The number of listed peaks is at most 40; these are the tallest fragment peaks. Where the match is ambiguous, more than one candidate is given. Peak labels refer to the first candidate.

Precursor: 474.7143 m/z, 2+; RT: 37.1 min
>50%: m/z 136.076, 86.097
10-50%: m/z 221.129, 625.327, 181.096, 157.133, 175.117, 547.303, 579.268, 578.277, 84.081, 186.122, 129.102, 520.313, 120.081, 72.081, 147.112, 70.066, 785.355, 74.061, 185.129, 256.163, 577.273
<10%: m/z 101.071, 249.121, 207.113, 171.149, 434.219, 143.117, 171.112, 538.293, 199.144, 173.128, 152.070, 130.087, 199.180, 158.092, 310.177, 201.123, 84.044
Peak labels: y1 = 175.117 | y4 = 538.293 | y5 = 625.327 | y6 = 785.355 | y1-NH3 = 158.092 | imm. L/I = 86.097 | imm. Y = 136.076
Matches:
- YC(+57.02)SSYLR 0.99
Modifications: carbamidomethylation on C2 | Elemental formula: C41H61N11O13S | Calculated mass: 947.4171 Da | Precursor mass error: -3.2 ppm | Share of listed intensity explained: 38% | Cleavages seen: 4 of 6 | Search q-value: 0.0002 | From protein: General negative regulator of transcription subunit 4 (MOT2, P34909) | Observed mass: 947.414 Da

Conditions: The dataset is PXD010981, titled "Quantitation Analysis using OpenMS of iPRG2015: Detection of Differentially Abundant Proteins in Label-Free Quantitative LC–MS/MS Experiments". Material from Saccharomyces cerevisiae was analysed. Sample details: strain: S288c (ATCC 204508); material: tryptic digest of whole cells with spiked-in protein digests; spike-in mixture: sample 1. The peptides come from proteins digested with trypsin. The instrument in this experiment was Q Exactive; ions were fragmented by HCD.